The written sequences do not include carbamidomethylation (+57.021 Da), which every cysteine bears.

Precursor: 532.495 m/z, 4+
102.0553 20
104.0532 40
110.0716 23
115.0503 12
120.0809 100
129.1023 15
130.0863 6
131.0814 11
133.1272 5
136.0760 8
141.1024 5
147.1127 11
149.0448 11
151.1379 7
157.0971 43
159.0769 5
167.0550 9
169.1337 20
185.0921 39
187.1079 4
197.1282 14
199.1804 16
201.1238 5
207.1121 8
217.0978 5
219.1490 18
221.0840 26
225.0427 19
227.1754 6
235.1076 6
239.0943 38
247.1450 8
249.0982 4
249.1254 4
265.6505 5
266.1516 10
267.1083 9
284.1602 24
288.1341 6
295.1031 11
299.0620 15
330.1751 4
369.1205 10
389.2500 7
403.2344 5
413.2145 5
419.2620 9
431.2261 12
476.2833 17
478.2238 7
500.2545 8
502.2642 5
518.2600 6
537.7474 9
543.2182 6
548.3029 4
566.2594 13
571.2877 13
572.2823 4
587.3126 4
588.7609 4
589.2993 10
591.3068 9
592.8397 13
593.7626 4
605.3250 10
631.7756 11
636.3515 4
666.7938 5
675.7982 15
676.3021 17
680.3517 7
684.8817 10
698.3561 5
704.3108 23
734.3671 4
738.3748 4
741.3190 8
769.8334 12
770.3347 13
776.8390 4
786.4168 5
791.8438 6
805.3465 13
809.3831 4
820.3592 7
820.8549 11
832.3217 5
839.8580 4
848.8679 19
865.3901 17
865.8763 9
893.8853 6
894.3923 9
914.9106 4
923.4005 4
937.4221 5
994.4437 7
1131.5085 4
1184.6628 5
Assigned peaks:
  131.08 y2++ +KN
  389.25 y3+ +K
  476.28 y4+ +S
  605.33 y5+ +E
  734.37 y6+ +E
  994.44 y8+ +EM
  1131.51 y9+ +H
  566.26 y9++
  704.31 y11++ +FE
  769.83 y12++ +M
  805.35 y13++ +A
  848.87 y14++ +S
  185.09 b2+ +SP
  284.16 b3+ +V
  431.23 b4+ +F
  518.26 b5+ +S
  589.30 b6+ +A
  631.78 b11++
  115.05 y1-H2O+
  587.31 y5-H2O+
  839.86 y14-H2O++
  266.15 b3-H2O+
  413.21 b4-H2O+
  500.25 b5-H2O+
  571.29 b6-H2O+
  157.10 a2+
  403.23 a4+
  159.08 internal-SA
  169.13 internal-PV-CO
  197.13 internal-PV
  207.11 internal-FS-CO
  217.10 internal-FS-H2O
  219.15 internal-VF-CO
  235.11 internal-FS
  247.15 internal-VF
  249.10 internal-EH-H2O
  267.11 internal-EH
  502.26 internal-PVFSA
  543.22 internal-FEHE
  102.06 imm E
  104.05 imm M
  110.07 imm H
  120.08 imm F
  770.33 y12++ M+1
Best match: SPVFSAMFEHEMEESKKN (0.99)
Mods: none; Calculated mass: 2125.9449 Da; Explained intensity: 57%; Backbone bonds with an ion: 14 of 17; Source protein: Speckle-type POZ protein (SPOP, O43791); Measured neutral mass: 2125.951 Da; Order taken from the database: S1-P2, F8-E9, K17-N18

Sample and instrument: Material from Homo sapiens was analysed. Experimental condition: extract: diGly (K-epsilon-GG) ubiquitin remnant enrichment; method: triplex SILAC (light/medium/heavy), basic reversed-phase fractionation, Q Exactive; silac mix: light DMSO, medium lenalidomide 1 uM, heavy lenalidomide 10 uM; fraction: 2. Fragment ions were generated by HCD.